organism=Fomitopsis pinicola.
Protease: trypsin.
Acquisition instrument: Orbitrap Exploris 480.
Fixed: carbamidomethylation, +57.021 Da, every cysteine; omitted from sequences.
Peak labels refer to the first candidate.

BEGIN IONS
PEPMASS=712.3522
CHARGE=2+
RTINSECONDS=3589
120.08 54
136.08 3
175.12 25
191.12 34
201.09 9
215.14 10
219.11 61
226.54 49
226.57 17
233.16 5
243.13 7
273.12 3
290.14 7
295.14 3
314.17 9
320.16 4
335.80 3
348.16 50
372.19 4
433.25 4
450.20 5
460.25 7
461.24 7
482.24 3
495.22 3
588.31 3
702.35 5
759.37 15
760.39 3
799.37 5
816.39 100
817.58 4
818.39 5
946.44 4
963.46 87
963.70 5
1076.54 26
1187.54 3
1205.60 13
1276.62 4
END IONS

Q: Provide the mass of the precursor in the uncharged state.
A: The expression (m/z − 1.00728) × 2 evaluates to 1422.690 Da.

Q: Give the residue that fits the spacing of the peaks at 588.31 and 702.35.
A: The difference is 114.04, which corresponds to asparagine (N), residue mass 114.04.

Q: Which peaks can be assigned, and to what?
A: y1 (175.12); y2 (290.14); y4 (460.25); y5 (588.31); y6 (702.35); y7 (759.37); y8 (816.39); y9 (963.46); y9++ (482.24); y10 (1076.54); y11 (1205.60); y12 (1276.62); b2 (219.11); b3 (348.16); b4 (461.24); y2-NH3 (273.12); y3-NH3 (372.19); y8-NH3 (799.37); b8-H2O (818.39); b9-H2O (946.44); a2 (191.12); a3 (320.16); a4 (433.25); internal AE (201.09); internal EL-CO (215.14); internal EL (243.13); internal AEL (314.17); F immonium (120.08)

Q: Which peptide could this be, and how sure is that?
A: FAELFGGNQAVDR
Match confidence: firm

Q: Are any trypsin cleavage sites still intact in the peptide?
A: The peptide contains none.

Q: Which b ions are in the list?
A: b2, b3 and b4.

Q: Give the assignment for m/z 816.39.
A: The peak at m/z 816.39 is the ion y8, which here means the last 8 residues (GGNQAVDR), charge 1+.

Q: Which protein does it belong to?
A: Dolichyl-diphosphooligosaccharide--protein glycosyltransferase subunit STT3 (DAEQUDRAFT_710531, A0A165QCZ8, Daedalea quercina), residues 704 to 716 (shared; other genes: 1).